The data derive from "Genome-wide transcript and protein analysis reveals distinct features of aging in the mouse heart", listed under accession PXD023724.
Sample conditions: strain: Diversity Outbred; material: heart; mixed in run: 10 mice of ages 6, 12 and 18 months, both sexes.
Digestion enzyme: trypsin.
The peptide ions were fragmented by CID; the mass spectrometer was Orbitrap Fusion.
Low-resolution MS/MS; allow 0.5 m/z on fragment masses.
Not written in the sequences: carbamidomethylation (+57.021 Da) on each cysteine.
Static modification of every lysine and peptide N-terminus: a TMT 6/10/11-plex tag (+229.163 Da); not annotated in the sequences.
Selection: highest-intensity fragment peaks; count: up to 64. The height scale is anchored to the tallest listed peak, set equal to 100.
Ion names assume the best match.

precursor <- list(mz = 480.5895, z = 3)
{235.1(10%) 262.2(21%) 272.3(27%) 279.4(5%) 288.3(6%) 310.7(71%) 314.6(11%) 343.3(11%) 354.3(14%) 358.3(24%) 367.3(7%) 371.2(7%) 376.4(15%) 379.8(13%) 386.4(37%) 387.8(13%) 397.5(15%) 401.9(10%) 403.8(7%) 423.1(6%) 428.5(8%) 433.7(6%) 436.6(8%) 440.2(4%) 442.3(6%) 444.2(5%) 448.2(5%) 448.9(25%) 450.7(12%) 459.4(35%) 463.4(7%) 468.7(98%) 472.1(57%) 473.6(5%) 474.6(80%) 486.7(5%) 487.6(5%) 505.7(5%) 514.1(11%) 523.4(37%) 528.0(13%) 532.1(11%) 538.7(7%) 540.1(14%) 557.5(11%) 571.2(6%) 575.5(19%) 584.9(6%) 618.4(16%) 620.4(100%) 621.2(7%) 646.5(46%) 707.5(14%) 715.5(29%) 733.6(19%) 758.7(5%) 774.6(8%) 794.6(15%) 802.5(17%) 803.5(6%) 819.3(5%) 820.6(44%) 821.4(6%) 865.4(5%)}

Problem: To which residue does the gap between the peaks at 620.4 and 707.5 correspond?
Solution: Measured gap 87.1 versus residue mass 87.0: a match to serine (S).

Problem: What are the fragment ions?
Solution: 272.3: y2; 310.7: y5 2+; 354.3: y6 2+; 358.3: b5-H2O 2+; 367.3: b5 2+; 386.4: y3; 401.9: b6-H2O 2+; 459.4: b7 2+; 523.4: y4; 528.0: b8 2+; 557.5: b3-H2O; 575.5: b3; 584.9: b9 2+; 620.4: y5; 621.2: y5 iso1; 646.5: b4; 707.5: y6; 715.5: b5-H2O; 733.6: b5; 794.6: y7; 802.5: b6-H2O; 803.5: b6-H2O iso1; 820.6: b6; 821.4: b6 iso1

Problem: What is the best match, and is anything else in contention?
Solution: MITASSPHNPR (confidence 0.99)

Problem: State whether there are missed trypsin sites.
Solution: The peptide contains none.

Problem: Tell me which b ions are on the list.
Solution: b3, b4, b5, b6, b7, b8 and b9.